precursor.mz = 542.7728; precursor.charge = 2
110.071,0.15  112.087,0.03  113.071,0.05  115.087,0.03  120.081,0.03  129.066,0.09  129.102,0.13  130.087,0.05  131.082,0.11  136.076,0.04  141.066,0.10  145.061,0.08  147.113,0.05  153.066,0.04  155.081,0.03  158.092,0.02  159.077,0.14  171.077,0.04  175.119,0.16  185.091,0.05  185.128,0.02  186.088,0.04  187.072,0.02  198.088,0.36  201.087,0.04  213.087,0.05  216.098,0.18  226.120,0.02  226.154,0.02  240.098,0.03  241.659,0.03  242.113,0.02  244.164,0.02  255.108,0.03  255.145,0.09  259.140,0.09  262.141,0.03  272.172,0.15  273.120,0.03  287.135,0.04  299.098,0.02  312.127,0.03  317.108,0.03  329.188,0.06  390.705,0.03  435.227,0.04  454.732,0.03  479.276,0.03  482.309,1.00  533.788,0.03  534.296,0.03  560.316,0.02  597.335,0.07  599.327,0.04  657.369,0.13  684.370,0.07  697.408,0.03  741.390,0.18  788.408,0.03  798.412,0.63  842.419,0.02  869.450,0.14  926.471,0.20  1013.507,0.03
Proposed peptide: ASGAGGSDPLPR [99%]
Modified residues: none
Chemical formula: C44H73N15O17
Precursor mass error: +0.1 ppm
Explained intensity: 75%
Cleavages seen: 10 of 11
Assigned peaks: 112.087 = imm(R-NH3); 129.066 = int. GA; 131.082 = a2; 141.066 = b2-H2O; 145.061 = int. SG; 158.092 = y1-NH3; 159.077 = b2; 175.119 = y1; 185.091 = int. DP-CO; 186.088 = int. GAG; 198.088 = b3-H2O; 213.087 = int. DP; 216.098 = b3; 255.145 = y2-NH3; 259.140 = a4; 272.172 = y2; 273.120 = int. SGAG; 287.135 = b4; 317.108 = int. GGSD; 390.705 = y8-H2O++; 435.227 = y9++; 454.732 = y10-H2O++; 482.309 = y4; 597.335 = y5; 684.370 = y6; 741.390 = y7; 798.412 = y8; 869.450 = y9; 926.471 = y10; 1013.507 = y11

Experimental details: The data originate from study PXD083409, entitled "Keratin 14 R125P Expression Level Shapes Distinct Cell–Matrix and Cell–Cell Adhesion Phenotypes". Source species: Homo sapiens. Recorded for this sample: material: integrin adhesion complexes from keratinocytes; time: 72 h culture; extract: DTBP-crosslinked integrin adhesion complex isolation, in-gel trypsin digestion. Digestion: trypsin. Instrument for these spectra: Q Exactive HF.